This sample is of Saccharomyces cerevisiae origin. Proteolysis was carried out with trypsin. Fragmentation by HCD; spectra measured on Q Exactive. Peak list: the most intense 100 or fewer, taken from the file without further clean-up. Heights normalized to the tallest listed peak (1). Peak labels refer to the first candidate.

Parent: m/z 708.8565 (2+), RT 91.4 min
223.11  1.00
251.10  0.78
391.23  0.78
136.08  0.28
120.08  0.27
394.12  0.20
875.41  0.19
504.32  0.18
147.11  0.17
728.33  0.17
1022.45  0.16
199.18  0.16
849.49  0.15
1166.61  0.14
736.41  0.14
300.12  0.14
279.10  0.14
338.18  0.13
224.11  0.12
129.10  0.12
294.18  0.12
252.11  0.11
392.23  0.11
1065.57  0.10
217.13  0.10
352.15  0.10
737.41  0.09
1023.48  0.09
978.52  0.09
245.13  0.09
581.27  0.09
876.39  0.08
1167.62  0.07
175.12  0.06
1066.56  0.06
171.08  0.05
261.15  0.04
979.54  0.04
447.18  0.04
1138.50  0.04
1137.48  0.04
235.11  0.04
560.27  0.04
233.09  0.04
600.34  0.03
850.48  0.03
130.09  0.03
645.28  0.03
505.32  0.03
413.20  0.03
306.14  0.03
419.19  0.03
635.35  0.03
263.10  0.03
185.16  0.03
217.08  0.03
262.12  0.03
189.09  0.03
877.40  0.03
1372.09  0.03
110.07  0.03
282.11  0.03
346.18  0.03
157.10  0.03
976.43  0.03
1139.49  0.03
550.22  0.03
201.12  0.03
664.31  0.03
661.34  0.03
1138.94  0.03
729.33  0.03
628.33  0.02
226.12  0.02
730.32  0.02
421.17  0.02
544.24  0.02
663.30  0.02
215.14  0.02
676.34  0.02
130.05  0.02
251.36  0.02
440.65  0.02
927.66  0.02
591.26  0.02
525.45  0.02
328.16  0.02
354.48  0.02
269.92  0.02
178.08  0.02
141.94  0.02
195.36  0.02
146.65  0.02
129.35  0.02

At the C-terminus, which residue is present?
K (lysine).

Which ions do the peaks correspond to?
[(120.08, "imm F"), (129.10, "y1-H2O"), (130.09, "y1-NH3"), (136.08, "imm Y"), (147.11, "y1"), (171.08, "internal-TS-H2O"), (189.09, "internal-TS"), (215.14, "internal-LT"), (217.08, "internal-SE"), (217.13, "internal-PF-CO"), (223.11, "a2"), (224.11, "a2 13C"), (233.09, "b2-H2O"), (245.13, "internal-PF"), (251.10, "b2"), (252.11, "b2 13C"), (294.18, "y2"), (346.18, "internal-LTM"), (352.15, "b3"), (391.23, "y3"), (392.23, "y3 13C"), (421.17, "b4-H2O"), (504.32, "y4"), (505.32, "y4 13C"), (550.22, "b5-H2O"), (635.35, "y5"), (663.30, "b6-H2O"), (736.41, "y6"), (737.41, "y6 13C"), (849.49, "y7"), (978.52, "y8"), (1065.57, "y9"), (1166.61, "y10"), (1167.62, "y10 13C")]

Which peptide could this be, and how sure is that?
SYTSELTMLPFK, 99%

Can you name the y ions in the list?
y1, y2, y3, y4, y5, y6, y7, y8, y9 and y10.

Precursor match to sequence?
The m/z should be 708.8576 in theory, so the error is -1.6 ppm.